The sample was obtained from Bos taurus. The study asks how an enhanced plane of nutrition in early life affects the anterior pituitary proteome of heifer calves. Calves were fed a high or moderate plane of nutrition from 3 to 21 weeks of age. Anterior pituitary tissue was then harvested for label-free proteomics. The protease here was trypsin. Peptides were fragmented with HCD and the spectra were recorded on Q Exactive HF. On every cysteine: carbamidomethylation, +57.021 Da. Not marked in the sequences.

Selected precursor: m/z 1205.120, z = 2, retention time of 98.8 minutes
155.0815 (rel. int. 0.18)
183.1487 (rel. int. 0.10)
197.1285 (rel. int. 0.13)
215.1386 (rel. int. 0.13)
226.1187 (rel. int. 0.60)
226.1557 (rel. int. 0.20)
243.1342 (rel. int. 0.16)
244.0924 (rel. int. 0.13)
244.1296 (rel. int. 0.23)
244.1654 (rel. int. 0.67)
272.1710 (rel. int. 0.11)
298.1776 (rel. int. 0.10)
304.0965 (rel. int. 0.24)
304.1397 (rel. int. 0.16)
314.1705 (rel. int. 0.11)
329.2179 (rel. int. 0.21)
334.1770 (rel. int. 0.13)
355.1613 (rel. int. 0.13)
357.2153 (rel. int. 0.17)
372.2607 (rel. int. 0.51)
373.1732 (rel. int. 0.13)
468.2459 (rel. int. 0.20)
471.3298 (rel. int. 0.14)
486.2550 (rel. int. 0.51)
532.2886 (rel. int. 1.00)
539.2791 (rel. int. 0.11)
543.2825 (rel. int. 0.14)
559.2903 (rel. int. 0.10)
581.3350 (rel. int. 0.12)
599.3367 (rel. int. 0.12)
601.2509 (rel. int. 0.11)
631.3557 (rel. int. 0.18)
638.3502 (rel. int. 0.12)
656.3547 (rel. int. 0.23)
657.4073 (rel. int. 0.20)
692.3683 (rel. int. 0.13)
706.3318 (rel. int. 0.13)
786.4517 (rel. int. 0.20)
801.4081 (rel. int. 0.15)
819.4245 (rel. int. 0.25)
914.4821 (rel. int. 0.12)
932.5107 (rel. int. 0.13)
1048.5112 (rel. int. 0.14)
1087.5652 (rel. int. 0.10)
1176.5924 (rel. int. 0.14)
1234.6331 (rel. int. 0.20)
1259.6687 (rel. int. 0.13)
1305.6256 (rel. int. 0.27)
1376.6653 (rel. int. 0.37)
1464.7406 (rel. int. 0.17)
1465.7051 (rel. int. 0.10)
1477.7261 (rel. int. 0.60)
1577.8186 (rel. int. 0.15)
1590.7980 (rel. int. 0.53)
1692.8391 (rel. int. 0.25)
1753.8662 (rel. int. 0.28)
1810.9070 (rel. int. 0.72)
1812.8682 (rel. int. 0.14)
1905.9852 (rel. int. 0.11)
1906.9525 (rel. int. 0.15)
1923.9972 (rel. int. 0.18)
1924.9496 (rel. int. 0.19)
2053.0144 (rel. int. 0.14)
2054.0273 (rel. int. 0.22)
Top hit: ATAIELGYLTAEQFDEWVKPK - confident, 99%
Calculated monoisotopic mass: 2408.2264 Da
Explained intensity: 68%
Taxon: Bos taurus
Interpreted peaks: 155.0815 = b2-H2O, 197.1285 = LT-H2O internal, 215.1386 = LT internal, 226.1187 = b3-H2O, 226.1557 = y2-H2O, 243.1342 = IE internal, 244.1296 = b3, 244.1654 = y2, 314.1705 = AIE internal, 329.2179 = a4, 334.1770 = LGY internal, 357.2153 = b4, 372.2607 = y3, 468.2459 = b5-H2O, 471.3298 = y4, 486.2550 = b5, 581.3350 = b6-H2O, 599.3367 = b6, 638.3502 = b7-H2O, 656.3547 = b7, 657.4073 = y5, 786.4517 = y6, 801.4081 = b8-H2O, 819.4245 = b8, 914.4821 = b9-H2O, 932.5107 = b9, 1176.5924 = y9, 1305.6256 = y10, 1376.6653 = y11, 1477.7261 = y12, 1590.7980 = y13, 1753.8662 = y14, 1810.9070 = y15, 1905.9852 = y16-H2O, 1906.9525 = y16-NH3, 1923.9972 = y16, 2053.0144 = y17, 2054.0273 = y17 M+1